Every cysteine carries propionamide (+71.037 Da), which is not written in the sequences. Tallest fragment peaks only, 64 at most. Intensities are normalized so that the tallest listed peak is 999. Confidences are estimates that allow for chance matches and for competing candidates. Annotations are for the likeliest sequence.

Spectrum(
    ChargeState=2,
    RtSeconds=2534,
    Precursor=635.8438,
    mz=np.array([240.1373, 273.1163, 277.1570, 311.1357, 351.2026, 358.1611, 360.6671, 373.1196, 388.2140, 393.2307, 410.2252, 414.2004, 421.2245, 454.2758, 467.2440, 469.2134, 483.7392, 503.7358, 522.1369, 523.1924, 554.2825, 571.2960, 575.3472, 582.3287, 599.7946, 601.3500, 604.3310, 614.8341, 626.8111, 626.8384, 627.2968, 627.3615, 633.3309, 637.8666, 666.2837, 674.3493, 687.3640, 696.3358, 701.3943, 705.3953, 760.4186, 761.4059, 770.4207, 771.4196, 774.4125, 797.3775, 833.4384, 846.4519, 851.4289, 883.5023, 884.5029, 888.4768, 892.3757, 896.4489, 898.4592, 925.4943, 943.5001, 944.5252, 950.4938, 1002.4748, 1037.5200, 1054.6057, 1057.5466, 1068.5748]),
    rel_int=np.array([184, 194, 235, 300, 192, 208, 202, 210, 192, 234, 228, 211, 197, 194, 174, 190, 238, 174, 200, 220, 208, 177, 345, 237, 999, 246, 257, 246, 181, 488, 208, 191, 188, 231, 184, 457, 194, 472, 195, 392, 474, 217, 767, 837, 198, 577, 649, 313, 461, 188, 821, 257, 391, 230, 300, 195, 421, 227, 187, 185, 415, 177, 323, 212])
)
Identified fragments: no ion series assigned
Hits: unassigned
Precursor neutral mass: 1269.673 Da

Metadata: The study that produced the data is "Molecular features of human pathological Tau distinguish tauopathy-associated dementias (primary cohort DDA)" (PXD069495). The sample under study is from Homo sapiens. The sample: material: cerebral cortex; clinical group: chronic traumatic encephalopathy; extract: sarkosyl-insoluble fraction. The peptides result from digestion with trypsin. Instrument of acquisition: timsTOF Pro.